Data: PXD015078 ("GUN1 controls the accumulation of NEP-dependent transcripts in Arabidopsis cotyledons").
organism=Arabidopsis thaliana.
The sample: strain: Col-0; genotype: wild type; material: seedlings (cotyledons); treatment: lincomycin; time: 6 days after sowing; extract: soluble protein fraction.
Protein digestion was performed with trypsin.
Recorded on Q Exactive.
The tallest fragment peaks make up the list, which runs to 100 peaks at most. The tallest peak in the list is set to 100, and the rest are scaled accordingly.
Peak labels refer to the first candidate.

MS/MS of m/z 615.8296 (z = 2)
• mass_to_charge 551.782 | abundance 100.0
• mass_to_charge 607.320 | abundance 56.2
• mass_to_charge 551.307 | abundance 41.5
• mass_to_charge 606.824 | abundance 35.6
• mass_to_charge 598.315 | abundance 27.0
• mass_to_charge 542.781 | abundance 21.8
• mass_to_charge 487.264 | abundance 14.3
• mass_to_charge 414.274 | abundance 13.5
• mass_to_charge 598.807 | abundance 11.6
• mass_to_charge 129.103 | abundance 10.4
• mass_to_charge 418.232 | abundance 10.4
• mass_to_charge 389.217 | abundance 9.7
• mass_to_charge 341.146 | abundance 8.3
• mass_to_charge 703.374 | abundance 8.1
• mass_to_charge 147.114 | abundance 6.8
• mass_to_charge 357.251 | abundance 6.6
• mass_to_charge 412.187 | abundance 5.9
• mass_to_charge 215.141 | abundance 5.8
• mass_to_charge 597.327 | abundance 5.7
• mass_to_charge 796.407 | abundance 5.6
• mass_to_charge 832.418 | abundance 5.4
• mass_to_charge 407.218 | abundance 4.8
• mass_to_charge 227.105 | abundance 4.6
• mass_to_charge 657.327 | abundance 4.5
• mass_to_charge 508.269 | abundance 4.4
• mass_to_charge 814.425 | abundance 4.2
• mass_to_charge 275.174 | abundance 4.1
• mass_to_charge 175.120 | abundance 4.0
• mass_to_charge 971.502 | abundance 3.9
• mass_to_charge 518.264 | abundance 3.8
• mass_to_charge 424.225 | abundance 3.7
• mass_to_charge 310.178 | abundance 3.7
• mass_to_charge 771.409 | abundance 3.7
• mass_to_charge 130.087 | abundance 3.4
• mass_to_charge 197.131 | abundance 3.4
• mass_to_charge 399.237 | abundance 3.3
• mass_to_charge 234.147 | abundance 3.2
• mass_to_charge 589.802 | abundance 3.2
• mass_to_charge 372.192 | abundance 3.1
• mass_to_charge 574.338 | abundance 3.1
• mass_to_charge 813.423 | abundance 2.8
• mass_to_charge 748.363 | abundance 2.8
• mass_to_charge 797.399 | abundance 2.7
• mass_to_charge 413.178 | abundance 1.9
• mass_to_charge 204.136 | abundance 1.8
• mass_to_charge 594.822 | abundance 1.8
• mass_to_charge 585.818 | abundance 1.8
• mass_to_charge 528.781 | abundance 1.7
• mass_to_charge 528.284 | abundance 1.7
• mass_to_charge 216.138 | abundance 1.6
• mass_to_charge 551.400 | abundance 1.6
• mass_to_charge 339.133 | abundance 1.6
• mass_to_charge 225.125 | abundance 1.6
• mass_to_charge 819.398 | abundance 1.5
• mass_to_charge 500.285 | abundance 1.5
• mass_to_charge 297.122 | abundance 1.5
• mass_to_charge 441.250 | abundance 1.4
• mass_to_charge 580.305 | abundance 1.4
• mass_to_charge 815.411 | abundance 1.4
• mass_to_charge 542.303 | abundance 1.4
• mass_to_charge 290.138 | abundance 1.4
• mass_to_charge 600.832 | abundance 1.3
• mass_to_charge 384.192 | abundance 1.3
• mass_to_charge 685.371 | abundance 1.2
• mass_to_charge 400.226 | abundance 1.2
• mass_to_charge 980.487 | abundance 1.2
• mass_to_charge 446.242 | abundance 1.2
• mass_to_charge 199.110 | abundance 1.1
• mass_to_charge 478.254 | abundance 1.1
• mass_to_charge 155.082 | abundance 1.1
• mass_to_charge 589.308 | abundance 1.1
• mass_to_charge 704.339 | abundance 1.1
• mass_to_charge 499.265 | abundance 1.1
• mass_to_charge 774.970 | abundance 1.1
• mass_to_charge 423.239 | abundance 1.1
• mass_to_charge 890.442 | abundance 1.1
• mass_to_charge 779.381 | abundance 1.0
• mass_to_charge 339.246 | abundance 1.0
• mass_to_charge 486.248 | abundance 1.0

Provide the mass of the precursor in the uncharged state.
Neutral mass = 2 × (m/z − 1.00728) = 1229.645 Da.

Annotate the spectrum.
147.114: y1 +K; 234.147: y2 +S; 418.232: y4 +PS; 574.338: y5 +R; 703.374: y6 +E; 832.418: y7 +E; 551.307: y9++ +LR; 399.237: b3 +ELR; 528.284: b4 +E; 657.327: b5 +E; 813.423: b6 +R; 407.218: b6++; 499.265: b8++ +PS; 542.781: b9++ +S; 129.103: y1-H2O; 130.087: y1-NH3; 216.138: y2-H2O; 400.226: y4-H2O; 685.371: y6-H2O; 814.425: y7-H2O; 815.411: y7-NH3; 971.502: y8-NH3; 486.248: y8-NH3++; 542.303: y9-H2O++; 225.125: b2-H2O; 796.407: b6-NH3; 980.487: b8-NH3; 215.141: a2; 500.285: a4; 606.824: precursor-H2O++; 607.320: precursor-NH3++

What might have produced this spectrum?
ELREERPSSK, probability 0.99

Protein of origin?
TRAF-like family protein (At5g26280, A0A1P8BA53), residues 72 to 81; it is shared, with other genes numbering 5.

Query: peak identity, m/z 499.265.
The ion observed at m/z 499.265 is b8++. It represents the first 8 residues (ELREERPS), charge 2+.

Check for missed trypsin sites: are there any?
Yes, 1; the enzyme did not cut after R3.